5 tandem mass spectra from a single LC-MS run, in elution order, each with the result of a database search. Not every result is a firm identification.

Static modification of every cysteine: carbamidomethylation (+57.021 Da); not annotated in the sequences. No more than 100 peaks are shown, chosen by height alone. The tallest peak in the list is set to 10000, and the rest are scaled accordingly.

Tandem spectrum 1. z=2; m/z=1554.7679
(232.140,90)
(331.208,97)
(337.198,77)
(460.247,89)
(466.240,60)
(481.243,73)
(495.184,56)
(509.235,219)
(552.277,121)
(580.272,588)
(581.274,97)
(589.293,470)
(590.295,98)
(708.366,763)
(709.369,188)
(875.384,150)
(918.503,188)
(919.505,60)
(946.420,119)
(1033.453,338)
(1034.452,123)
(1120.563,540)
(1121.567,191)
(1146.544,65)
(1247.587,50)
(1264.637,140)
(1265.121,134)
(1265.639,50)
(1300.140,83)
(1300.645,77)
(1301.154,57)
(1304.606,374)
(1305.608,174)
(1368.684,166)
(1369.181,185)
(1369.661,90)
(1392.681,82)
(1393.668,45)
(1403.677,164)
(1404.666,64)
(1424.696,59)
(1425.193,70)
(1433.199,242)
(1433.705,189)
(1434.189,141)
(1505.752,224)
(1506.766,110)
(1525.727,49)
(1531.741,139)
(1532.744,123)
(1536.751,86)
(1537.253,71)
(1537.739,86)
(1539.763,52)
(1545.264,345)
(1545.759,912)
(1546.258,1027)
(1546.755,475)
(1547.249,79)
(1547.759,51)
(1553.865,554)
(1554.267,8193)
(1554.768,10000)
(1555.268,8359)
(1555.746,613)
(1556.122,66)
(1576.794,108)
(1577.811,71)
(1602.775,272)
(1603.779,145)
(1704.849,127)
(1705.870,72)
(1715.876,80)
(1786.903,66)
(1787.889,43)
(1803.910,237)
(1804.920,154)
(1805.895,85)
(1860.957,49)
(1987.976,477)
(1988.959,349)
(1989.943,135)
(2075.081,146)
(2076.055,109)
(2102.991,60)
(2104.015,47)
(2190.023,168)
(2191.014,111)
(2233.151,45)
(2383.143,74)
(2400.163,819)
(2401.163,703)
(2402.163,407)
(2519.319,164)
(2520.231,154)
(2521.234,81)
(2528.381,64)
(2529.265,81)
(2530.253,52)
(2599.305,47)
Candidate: IEEHAKPISDSNAIAQVGTISAGNDEEVGR as its M+1 isotope
Confidence: 0.99
Marked peaks:
* 232.140 = y2
* 331.208 = y3
* 337.198 = HAK internal
* 460.247 = y4
* 466.240 = EHAK internal
* 481.243 = a4
* 509.235 = b4
* 552.277 = a5
* 580.272 = b5
* 581.274 = b5 iso1
* 589.293 = y5
* 590.295 = y5 iso1
* 708.366 = b6
* 709.369 = b6 iso1
* 875.384 = y8
* 918.503 = b8
* 919.505 = b8 iso1
* 946.420 = y9
* 1033.453 = y10
* 1034.452 = y10 iso1
* 1120.563 = b10
* 1121.567 = b10 iso1
* 1146.544 = y11
* 1247.587 = y12
* 1264.637 = y25++
* 1300.140 = y26++
* 1300.645 = y26++ iso1
* 1301.154 = y26++ iso2
* 1304.606 = y13
* 1305.608 = y13 iso1
* 1368.684 = y27++
* 1369.181 = y27++ iso1
* 1392.681 = b13
* 1403.677 = y14
* 1433.199 = y28++
* 1433.705 = y28++ iso1
* 1505.752 = b14
* 1506.766 = b14 iso1
* 1531.741 = y15
* 1532.744 = y15 iso1
* 1545.264 = parent-H2O++
* 1545.759 = parent-NH3++
* 1546.258 = parent-NH3++ iso1
* 1546.755 = parent-NH3++ iso2
* 1547.249 = parent-NH3++ iso3
* 1554.267 = parent++
* 1554.768 = parent++ iso1
* 1555.268 = parent++ iso2
* 1576.794 = b15
* 1577.811 = b15 iso1
* 1602.775 = y16
* 1603.779 = y16 iso1
* 1704.849 = b16
* 1715.876 = y17
* 1786.903 = y18
* 1803.910 = b17
* 1804.920 = b17 iso1
* 1860.957 = b18
* 1987.976 = y20
* 2075.081 = b20
* 2102.991 = y21
* 2190.023 = y22
* 2191.014 = y22 iso1
* 2233.151 = b22
* 2383.143 = y24-NH3
* 2400.163 = y24
* 2401.163 = y24 iso1
* 2402.163 = y24 iso2
* 2599.305 = y26

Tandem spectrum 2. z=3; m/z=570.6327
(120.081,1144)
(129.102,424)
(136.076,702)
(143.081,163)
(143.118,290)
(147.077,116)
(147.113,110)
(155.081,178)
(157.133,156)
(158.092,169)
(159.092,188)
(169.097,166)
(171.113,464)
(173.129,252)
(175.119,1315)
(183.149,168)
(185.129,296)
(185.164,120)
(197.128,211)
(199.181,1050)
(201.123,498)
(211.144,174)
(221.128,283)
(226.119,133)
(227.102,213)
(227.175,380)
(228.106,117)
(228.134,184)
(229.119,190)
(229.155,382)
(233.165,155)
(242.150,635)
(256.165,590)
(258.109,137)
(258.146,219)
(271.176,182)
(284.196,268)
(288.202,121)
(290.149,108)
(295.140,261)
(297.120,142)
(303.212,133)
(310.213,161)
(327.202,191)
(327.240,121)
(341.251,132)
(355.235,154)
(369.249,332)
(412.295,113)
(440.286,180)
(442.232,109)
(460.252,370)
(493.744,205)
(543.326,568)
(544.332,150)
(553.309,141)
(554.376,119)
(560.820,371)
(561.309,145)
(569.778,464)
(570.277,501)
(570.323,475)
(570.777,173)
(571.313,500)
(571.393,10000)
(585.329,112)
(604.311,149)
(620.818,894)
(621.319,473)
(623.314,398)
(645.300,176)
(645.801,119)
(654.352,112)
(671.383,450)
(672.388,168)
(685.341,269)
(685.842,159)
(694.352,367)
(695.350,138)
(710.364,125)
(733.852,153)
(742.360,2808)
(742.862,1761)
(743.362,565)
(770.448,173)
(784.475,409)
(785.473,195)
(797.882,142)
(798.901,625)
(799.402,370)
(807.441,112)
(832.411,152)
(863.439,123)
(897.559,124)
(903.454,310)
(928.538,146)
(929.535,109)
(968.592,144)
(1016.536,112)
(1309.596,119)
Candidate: IINEPTAAALAYGLDR with a sodium ion in place of a proton (+21.982 Da) (unlocalised)
Confidence: 0.90
Marked peaks:
* 136.076 = Imm-Y
* 158.092 = y1-NH3
* 175.119 = y1
* 199.181 = a2
* 227.175 = b2
* 256.165 = AAL internal
* 290.149 = y2
* 327.202 = AAAL internal
* 460.252 = y4
* 623.314 = y5
* 685.341 = y13++
* 685.842 = y13++ iso1
* 694.352 = y6
* 695.350 = y6 iso1
* 733.852 = y14-NH3++
* 742.360 = y14++
* 742.862 = y14++ iso1
* 743.362 = y14++ iso2
* 798.901 = y15++
* 799.402 = y15++ iso1
* 807.441 = y7
* 832.411 = b8
* 903.454 = b9
* 1016.536 = b10

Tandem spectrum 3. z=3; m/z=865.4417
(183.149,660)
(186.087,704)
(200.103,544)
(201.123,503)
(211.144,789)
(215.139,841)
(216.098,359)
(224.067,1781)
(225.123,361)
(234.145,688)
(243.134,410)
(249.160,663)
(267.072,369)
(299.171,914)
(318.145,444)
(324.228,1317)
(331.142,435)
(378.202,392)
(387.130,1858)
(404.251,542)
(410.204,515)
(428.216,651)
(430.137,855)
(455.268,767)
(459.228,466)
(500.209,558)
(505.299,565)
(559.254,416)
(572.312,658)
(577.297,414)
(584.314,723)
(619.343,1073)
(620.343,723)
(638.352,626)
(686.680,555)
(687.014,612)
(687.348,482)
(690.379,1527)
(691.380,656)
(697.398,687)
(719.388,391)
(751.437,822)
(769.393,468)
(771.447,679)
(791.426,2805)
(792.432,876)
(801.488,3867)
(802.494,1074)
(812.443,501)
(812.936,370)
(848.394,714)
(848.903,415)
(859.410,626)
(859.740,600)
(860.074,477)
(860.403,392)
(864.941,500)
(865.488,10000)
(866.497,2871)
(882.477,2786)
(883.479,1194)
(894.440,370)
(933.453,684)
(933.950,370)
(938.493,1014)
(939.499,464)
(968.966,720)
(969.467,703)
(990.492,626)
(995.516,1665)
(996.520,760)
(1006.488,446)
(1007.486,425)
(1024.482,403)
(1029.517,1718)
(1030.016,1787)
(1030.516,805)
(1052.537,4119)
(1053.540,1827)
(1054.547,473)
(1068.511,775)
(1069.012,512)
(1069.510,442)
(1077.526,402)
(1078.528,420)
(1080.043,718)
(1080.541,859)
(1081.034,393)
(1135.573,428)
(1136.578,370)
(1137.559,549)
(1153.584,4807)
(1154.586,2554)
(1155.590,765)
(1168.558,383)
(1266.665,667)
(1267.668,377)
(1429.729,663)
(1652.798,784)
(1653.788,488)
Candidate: unidentified

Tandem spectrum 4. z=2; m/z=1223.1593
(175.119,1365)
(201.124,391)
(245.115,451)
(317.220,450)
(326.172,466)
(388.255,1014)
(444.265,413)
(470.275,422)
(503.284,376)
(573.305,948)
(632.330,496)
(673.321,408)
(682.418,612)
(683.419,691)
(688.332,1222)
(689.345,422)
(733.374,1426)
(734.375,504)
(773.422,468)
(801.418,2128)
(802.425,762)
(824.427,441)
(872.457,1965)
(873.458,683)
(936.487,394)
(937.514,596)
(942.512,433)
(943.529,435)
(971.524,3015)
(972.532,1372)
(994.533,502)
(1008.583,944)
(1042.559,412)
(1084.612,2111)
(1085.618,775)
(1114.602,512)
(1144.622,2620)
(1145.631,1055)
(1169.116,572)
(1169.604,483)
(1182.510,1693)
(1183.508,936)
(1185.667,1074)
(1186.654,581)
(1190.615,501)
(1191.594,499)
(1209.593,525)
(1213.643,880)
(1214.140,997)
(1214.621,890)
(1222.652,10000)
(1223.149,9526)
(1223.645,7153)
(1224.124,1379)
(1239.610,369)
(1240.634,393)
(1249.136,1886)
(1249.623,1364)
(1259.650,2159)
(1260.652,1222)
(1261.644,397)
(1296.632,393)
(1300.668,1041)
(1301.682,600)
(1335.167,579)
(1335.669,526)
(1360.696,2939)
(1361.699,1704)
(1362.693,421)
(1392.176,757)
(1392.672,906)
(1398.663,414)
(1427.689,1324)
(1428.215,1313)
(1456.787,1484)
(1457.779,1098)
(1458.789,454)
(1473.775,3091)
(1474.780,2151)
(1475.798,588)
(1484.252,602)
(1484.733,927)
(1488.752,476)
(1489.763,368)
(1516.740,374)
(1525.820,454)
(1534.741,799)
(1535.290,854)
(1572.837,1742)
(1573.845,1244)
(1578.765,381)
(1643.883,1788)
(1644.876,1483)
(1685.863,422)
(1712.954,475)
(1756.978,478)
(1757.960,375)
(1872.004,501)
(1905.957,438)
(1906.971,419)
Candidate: KAMLEDIAVLTN[Deamidated]GQLITEDAGLK as its M+1 isotope
Confidence: 0.90
Marked peaks:
* 317.220 = y3
* 388.255 = y4
* 444.265 = b4
* 503.284 = y5
* 573.305 = b5
* 632.330 = y6
* 688.332 = b6
* 733.374 = y7
* 734.375 = y7 iso1
* 773.422 = a7
* 801.418 = b7
* 802.425 = b7 iso1
* 872.457 = b8
* 873.458 = b8 iso1
* 936.487 = y18++
* 942.512 = y9-NH3
* 943.529 = a9
* 971.524 = b9
* 972.532 = b9 iso1
* 1084.612 = b10
* 1085.618 = b10 iso1
* 1144.622 = y11
* 1145.631 = y11 iso1
* 1185.667 = b11
* 1213.643 = parent-H2O++
* 1214.140 = parent-H2O++ iso1
* 1222.652 = parent++
* 1223.149 = parent++ iso1
* 1223.645 = parent++ iso2
* 1259.650 = y12
* 1260.652 = y12 iso1
* 1300.668 = b12
* 1301.682 = b12 iso1
* 1360.696 = y13
* 1361.699 = y13 iso1
* 1362.693 = y13 iso2
* 1473.775 = y14
* 1474.780 = y14 iso1
* 1572.837 = y15
* 1573.845 = y15 iso1
* 1643.883 = y16
* 1644.876 = y16 iso1
* 1756.978 = y17
* 1872.004 = y18

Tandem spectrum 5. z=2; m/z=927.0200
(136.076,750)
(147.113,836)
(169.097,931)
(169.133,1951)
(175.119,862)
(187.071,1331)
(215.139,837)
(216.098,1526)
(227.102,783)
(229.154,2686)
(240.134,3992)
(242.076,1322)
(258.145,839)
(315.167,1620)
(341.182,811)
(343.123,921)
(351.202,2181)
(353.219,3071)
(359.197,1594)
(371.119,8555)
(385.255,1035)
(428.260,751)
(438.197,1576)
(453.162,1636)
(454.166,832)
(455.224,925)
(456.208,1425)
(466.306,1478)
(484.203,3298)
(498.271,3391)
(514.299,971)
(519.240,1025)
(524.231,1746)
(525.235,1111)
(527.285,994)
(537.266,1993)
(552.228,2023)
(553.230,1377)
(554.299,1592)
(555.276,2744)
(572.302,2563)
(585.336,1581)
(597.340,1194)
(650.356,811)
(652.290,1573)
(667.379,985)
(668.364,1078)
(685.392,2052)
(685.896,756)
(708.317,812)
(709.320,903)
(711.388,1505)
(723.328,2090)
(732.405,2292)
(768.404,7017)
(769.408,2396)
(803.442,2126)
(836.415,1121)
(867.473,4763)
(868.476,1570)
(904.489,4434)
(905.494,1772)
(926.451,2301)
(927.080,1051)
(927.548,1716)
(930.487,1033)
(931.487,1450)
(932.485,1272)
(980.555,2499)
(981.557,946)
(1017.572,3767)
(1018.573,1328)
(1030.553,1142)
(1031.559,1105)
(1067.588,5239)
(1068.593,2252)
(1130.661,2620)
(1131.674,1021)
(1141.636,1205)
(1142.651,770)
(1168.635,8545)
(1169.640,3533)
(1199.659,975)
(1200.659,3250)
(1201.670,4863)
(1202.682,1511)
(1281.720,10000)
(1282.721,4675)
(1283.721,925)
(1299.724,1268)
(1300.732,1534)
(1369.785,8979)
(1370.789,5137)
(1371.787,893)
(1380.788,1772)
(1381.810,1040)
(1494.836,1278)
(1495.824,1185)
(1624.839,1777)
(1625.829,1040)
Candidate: GSITNVLTSLVGNVFGFK
Confidence: 0.99
Marked peaks:
* 147.113 = y1
* 240.134 = b3-H2O
* 258.145 = b3
* 315.167 = TNV internal
* 341.182 = b4-H2O
* 351.202 = y3
* 359.197 = b4
* 455.224 = b5-H2O
* 456.208 = b5-NH3
* 498.271 = y4
* 555.276 = b6-NH3
* 572.302 = b6
* 597.340 = y5
* 667.379 = b7-H2O
* 668.364 = b7-NH3
* 685.392 = b7
* 711.388 = y6
* 768.404 = y7
* 769.408 = y7 iso1
* 867.473 = y8
* 868.476 = y8 iso1
* 980.555 = y9
* 981.557 = y9 iso1
* 1067.588 = y10
* 1068.593 = y10 iso1
* 1168.635 = y11
* 1169.640 = y11 iso1
* 1281.720 = y12
* 1282.721 = y12 iso1
* 1283.721 = y12 iso2
* 1380.788 = y13
* 1494.836 = y14

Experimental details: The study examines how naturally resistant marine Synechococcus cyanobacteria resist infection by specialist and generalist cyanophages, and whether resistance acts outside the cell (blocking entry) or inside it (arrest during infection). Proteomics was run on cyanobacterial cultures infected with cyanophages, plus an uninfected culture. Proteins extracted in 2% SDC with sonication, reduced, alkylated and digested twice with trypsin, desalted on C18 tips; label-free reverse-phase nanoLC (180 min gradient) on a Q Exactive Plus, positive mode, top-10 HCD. Digested with trypsin. Precursor fragmentation: HCD.